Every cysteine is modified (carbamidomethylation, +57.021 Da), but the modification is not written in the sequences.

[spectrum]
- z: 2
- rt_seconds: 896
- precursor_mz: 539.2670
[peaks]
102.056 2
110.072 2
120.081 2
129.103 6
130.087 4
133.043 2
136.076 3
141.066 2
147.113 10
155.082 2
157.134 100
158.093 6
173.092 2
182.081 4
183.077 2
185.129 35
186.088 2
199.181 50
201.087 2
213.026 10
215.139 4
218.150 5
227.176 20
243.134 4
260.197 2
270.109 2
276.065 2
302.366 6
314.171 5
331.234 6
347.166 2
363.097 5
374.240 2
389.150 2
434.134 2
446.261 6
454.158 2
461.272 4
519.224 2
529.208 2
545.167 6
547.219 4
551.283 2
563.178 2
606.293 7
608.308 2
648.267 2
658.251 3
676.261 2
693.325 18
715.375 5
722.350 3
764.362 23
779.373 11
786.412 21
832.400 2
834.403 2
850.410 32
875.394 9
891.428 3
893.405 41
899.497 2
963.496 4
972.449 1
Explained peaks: 147.11: y1 | 218.15: y2 | 331.23: y3 | 446.26: y4 | 606.29: y5 | 693.33: y6 | 347.17: y6 2+ | 764.36: y7 | 893.41: y8 | 185.13: b2 | 314.17: b3 | 129.10: y1-H2O | 130.09: y1-NH3 | 875.39: y8-H2O | 157.13: a2 | 173.09: internal EA-CO | 183.08: internal EA-H2O | 201.09: internal EA | 215.14: internal IE-CO | 243.13: internal IE | 276.07: internal CD | 363.10: internal SCD | 389.15: internal CDL | 434.13: internal ASCD | 102.06: E immonium | 133.04: C(cam) immonium
Leading candidate: AIEASCDLAK
Match confidence: firm
Alternatives: none
Mods: only the fixed ones
Elemental formula: C44H76N12O17S
Calculated monoisotopic mass: 1076.5172 Da
Mass error: +2.1 ppm
Matched intensity: 57%
Bonds covered: 8 of 9
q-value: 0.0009
Measured neutral mass: 1076.519 Da
Specificity: one end was not made by the enzyme
Order not fixed by the main ion series: A1-I2

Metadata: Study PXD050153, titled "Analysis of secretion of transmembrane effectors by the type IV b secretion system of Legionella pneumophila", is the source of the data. Sample origin: Legionella pneumophila. The enzyme used for digestion was trypsin. Acquisition details: instrument Q Exactive, fragmentation HCD.